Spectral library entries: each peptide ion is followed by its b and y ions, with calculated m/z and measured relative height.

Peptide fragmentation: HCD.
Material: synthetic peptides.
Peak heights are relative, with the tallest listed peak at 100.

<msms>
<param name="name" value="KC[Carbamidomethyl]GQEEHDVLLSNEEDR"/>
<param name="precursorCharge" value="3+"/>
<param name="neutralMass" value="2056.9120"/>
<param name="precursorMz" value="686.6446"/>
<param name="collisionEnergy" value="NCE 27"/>
<moz>492.696 542.230 749.306 598.772 862.390 975.474 965.416 655.314 175.119 662.274 885.400 1074.543 435.182 732.298 1189.570 698.830 290.146 419.188 548.231 728.339 663.818 603.255 289.133 1083.452 984.384 884.894 869.357 1196.536 820.373 755.851</moz>
<i>100 76 70 65 61 37 28 27 16 16 14 13 13 10 8 7 6 5 5 4 4 4 3 3 3 2 2 2 2 2</i>
<annotation>"b8++" "b9++" "y6" "b10++" "y7" "y8" "y16++" "b11++" "y1" "y5" "y15++" "y9" "b7++" "b6" "y10" "b12++" "y2" "y3" "y4" "y12++" "y11++" "b5" "b2" "b9" "b8" "b15++" "b7" "b10" "b14++" "b13++"</annotation>
</msms>

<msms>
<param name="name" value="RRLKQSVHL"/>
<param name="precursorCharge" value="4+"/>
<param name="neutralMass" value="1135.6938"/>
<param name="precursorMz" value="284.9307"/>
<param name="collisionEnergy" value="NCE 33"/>
<moz>157.108 269.161 277.698 132.102 426.294 213.650 385.243 313.210 368.229 455.261 554.389 341.727 682.447 434.777</moz>
<i>100 79 72 29 26 18 17 17 13 8 6 6 6 5</i>
<annotation>"b2++" "y2" "b4++" "y1" "b3" "b3++" "b6++" "b2" "y3" "y4" "b4" "b5++" "b5" "b7++"</annotation>
</msms>

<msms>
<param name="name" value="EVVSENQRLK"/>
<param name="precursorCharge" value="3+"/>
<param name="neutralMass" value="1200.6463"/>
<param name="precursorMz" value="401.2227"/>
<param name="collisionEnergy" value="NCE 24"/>
<moz>437.741 487.275 394.225 658.399 329.703 536.809 874.474 147.113 229.118 787.442 544.357 528.278</moz>
<i>100 69 8 4 3 2 2 2 2 2 1 1</i>
<annotation>"y7++" "y8++" "y6++" "y5" "y5++" "y9++" "y7" "y1" "b2" "y6" "y4" "b9++"</annotation>
</msms>

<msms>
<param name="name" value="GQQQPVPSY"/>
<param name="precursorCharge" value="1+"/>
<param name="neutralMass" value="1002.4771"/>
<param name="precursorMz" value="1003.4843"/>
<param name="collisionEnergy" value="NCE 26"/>
<moz>638.326 366.166 562.287 442.204 314.146 690.346 539.257 822.410 186.087 818.404 465.234 269.113</moz>
<i>100 77 60 37 14 9 9 6 6 4 1 1</i>
<annotation>"b6" "y3" "y5" "b4" "b3" "y6" "b5" "b8" "b2" "y7" "y4" "y2"</annotation>
</msms>